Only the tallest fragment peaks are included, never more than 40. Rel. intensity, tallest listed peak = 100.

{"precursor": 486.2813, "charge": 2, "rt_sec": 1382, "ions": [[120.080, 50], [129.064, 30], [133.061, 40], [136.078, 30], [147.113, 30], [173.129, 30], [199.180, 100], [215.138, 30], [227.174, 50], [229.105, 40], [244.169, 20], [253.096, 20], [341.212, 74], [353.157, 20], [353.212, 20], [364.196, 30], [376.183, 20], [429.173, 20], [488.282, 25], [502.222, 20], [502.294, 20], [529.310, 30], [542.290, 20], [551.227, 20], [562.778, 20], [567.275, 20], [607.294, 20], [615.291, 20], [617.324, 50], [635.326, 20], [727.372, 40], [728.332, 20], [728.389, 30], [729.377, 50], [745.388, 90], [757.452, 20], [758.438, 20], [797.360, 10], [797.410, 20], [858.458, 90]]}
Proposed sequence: LLQEFPPK (0.99)
Share of listed intensity explained: 53%
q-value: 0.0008
What each peak is: {"147.113": "y1", "244.169": "y2", "341.212": "y3", "488.282": "y4", "617.324": "y5", "745.388": "y6", "858.458": "y7", "227.174": "b2", "728.389": "b6", "727.372": "y6-H2O", "364.196": "y6-H2O^2", "199.180": "a2", "502.222": "internal QEFP", "120.080": "imm. F"}

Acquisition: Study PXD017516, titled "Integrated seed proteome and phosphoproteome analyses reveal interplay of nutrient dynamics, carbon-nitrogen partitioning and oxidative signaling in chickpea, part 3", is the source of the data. The sample was sourced from Cicer arietinum. Enzymatic digestion was performed using trypsin. MS used: TripleTOF 6600.